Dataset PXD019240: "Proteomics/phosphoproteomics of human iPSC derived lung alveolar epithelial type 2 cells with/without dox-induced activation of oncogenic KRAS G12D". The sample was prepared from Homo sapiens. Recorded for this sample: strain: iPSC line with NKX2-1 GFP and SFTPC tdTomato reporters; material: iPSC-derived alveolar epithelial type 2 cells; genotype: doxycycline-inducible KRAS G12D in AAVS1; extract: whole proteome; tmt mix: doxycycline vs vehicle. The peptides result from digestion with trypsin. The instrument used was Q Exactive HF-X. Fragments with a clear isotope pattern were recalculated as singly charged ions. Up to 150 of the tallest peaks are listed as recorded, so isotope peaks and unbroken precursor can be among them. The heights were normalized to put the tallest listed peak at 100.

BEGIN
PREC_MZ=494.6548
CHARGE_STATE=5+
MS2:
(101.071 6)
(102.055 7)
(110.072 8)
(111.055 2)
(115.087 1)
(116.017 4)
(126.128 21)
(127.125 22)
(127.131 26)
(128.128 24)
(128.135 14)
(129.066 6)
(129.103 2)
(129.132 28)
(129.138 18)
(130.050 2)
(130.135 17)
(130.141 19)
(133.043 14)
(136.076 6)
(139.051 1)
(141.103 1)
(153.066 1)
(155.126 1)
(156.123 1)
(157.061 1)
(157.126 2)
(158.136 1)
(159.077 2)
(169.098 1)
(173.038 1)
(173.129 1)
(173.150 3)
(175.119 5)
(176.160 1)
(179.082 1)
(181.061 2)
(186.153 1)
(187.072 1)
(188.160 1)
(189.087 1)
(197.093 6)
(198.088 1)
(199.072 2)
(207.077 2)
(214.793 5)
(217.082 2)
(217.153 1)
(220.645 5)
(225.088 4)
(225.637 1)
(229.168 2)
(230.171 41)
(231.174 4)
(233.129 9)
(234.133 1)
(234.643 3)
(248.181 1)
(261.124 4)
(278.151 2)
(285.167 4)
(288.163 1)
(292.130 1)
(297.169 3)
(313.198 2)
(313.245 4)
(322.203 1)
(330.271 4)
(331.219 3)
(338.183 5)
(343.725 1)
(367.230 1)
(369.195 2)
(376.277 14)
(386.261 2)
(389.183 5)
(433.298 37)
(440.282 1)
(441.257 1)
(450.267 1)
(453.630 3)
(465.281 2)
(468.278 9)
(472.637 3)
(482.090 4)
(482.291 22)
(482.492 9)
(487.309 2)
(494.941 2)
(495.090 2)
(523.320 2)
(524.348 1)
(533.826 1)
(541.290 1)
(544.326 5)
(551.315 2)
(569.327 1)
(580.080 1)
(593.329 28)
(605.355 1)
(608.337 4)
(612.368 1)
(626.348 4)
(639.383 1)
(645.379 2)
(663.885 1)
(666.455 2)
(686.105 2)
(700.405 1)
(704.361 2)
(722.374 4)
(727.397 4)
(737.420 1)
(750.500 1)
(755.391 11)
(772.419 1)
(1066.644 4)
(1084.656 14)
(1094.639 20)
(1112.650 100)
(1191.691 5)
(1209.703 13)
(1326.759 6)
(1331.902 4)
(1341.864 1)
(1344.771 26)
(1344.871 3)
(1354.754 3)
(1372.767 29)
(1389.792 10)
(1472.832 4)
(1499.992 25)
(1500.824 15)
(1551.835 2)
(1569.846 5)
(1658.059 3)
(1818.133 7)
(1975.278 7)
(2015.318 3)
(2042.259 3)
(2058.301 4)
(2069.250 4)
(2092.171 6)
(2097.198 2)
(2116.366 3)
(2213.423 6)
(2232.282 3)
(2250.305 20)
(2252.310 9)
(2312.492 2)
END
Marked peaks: immonium Q 101.071, immonium E 102.055, immonium H 110.072, reporter 126.128, reporter 127.125, reporter 127.131, reporter 128.128, reporter 128.135, reporter 129.132, reporter 129.138, reporter 130.135, reporter 130.141, immonium C(cam) 133.043, immonium Y 136.076, int TG 159.077, int GE 187.072, int SE-CO 189.087, int SE-H2O 199.072, int SE 217.082, y2²⁺ 217.153, b2-H2O²⁺ 225.637, cleaved tag 230.171, cleaved tag+i 231.174, int PY-CO 233.129, int PY-CO+i 234.133, b2²⁺ 234.643, int PY 261.124, b3²⁺ 285.167, int YQ 292.130, y3²⁺ 297.169, b1 331.219, b5-H2O²⁺ 369.195, y1 376.277, int PYQ 389.183, y2 433.298, a2 440.282, b2-H2O 450.267, b2 468.278, int EK[+229.1629] 487.309, b3-H2O 551.315, b3 569.327, y3 593.329, b7²⁺ 605.355, b4-H2O 608.337, b4 626.348, int TGEK[+229.1629] 645.379, y4-H2O 704.361, y4 722.374, a5 727.397, b5 755.391, a6 1084.656, b6-H2O 1094.639, b6 1112.650, b7-H2O 1191.691, b7 1209.703, a8 1344.771, b8-H2O 1354.754, b8 1372.767, a9 1472.832, b9 1500.824
Putative IDs:
1. [+229.1629]-THTGEK[+229.1629]PYQC[+57.0215]SEC[+57.0215]GK[+229.1629]: 0.75
2. [+229.1629]-THTGEK[+229.1629]PYTC[+57.0215]NEC[+57.0215]GK[+229.1629]: 0.20